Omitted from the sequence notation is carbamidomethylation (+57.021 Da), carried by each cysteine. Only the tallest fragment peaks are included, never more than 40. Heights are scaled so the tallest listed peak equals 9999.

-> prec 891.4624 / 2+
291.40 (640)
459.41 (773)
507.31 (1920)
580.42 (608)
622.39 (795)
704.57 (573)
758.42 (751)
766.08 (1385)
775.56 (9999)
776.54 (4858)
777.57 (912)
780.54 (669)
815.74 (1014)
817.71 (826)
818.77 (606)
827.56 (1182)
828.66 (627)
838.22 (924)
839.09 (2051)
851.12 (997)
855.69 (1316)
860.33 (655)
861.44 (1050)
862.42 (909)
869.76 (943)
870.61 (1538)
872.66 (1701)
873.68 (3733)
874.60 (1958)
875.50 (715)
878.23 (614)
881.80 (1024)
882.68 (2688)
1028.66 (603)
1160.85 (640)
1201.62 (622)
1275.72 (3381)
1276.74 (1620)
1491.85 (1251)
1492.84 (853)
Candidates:
  RVYATILNAGTN[+0.9840]TDGSK - 0.90
Molecular formula: C75H124N22O28 | Calculated monoisotopic mass: 1780.8955 Da | Precursor mass error: +8.2 ppm | Bond coverage: 6 of 16 | Protein: Fatty acid synthase (Fasn, P19096) | Position in protein: 241-257 | Observed mass: 1780.910 Da
Fragment assignments: 291.40 = y3+, 507.31 = y5+, 622.39 = y6+, 704.57 = b6+, 780.54 = y8+, 817.71 = b7+, 882.68 = parent-H2O++, 1160.85 = b11+, 1275.72 = b12+, 1276.74 = b12+ 13C, 1491.85 = b14+, 1492.84 = b14+ 13C

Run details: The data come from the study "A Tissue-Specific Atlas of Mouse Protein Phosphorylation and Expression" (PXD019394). This sample is of Mus musculus origin. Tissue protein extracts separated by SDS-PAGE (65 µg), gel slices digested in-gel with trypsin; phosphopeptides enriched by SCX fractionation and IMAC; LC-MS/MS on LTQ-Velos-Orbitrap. Sample conditions: run type: fraction series; material: brain; extract: whole proteome, in-gel tryptic digest; fraction: 2. For digestion, trypsin was used. These are CID spectra. Fragments were measured at unit resolution, so match them within 0.5 m/z.